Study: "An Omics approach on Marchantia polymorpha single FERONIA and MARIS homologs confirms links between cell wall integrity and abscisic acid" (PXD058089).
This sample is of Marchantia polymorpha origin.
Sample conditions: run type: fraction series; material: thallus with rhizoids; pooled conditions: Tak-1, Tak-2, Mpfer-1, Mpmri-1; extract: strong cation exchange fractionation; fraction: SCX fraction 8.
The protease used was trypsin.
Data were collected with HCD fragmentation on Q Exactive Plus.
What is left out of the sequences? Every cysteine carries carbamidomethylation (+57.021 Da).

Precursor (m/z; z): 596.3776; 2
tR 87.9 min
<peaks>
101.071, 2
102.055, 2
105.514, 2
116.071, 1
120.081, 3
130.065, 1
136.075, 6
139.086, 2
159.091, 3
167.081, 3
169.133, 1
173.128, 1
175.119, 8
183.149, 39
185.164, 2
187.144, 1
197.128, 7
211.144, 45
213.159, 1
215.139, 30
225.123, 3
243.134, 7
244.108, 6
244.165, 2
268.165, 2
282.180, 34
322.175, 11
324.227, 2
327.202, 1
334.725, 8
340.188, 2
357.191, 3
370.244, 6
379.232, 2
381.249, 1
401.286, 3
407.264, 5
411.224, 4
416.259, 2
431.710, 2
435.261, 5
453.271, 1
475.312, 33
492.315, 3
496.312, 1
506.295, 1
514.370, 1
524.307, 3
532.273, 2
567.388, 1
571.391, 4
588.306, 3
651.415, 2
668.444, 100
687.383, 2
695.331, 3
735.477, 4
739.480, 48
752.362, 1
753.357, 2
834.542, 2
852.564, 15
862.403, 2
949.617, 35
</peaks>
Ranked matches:
* ELPLAPGILLR [confident]
Calculated mass: 1190.7387 Da
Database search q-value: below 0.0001
Protein match: Uncharacterized protein (AXG93_4324s1200, A0A176W164)
Residues: 415-425
Protein's organism: Marchantia polymorpha
Neutral mass: 1190.741 Da
Assigned peaks: 102.055 is a1 | 175.119 is y1 | 183.149 is internal LP-CO | 211.144 is internal LP | 215.139 is a2 | 225.123 is b2-H2O | 243.134 is b2 | 268.165 is internal PGI | 282.180 is internal PLA | 322.175 is b3-H2O | 324.227 is internal LPL | 334.725 is y6^2 | 340.188 is b3 | 370.244 is y7^2 | 379.232 is internal PLAP | 381.249 is internal PGIL | 401.286 is y3 | 435.261 is b4-H2O | 453.271 is b4 | 475.312 is y9^2 | 496.312 is a5 | 506.295 is b5-H2O | 514.370 is y4 | 524.307 is b5 | 571.391 is y5 | 651.415 is y6-NH3 | 668.444 is y6 | 739.480 is y7 | 852.564 is y8 | 949.617 is y9